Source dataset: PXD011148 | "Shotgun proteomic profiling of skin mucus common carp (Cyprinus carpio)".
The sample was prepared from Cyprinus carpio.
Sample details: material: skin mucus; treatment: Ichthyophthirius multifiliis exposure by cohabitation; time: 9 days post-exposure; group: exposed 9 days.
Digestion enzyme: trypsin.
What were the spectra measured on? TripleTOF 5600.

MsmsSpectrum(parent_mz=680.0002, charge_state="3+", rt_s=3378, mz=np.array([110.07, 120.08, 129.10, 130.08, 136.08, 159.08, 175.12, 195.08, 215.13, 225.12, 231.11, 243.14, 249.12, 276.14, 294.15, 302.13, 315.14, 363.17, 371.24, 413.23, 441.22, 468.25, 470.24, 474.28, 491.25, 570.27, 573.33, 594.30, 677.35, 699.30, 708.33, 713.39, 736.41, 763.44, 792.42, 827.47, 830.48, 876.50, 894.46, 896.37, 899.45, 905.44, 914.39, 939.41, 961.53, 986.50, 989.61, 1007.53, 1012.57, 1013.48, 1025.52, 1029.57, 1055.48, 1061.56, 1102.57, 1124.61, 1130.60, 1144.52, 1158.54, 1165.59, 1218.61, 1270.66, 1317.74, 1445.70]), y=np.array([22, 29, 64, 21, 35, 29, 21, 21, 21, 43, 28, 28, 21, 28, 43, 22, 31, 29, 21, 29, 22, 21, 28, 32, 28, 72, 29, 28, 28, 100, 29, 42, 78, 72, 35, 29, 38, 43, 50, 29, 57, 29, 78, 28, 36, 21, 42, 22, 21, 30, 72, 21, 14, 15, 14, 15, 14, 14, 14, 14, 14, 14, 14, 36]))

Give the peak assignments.
b6 = 699.30 | b8 = 914.39 | y6 = 736.41 | b5 = 570.27 | y9 = 1025.52 | y1-H2O = 129.10 | b3 = 294.15 | y8-CH4SO = 830.48 | b9 = 1013.48 | imm F = 120.08 | a4 = 413.23 | b3-H2O = 276.14 | imm H = 110.07 | b4 = 441.22 | y1-NH3 = 130.08 | b2 = 195.08 | b10 = 1144.52

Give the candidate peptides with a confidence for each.
GHVFEESQVMGTPM[Oxidation]FVVK
Estimated confidence: 0.98

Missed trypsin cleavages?
No site was missed.

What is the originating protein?
Eukaryotic translation elongation factor 2b (A0A8C1YI96), residues 771 to 788 (other genes whose proteins hold it: 6).

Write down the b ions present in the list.
b2, b3, b4, b5, b6, b8, b9 and b10.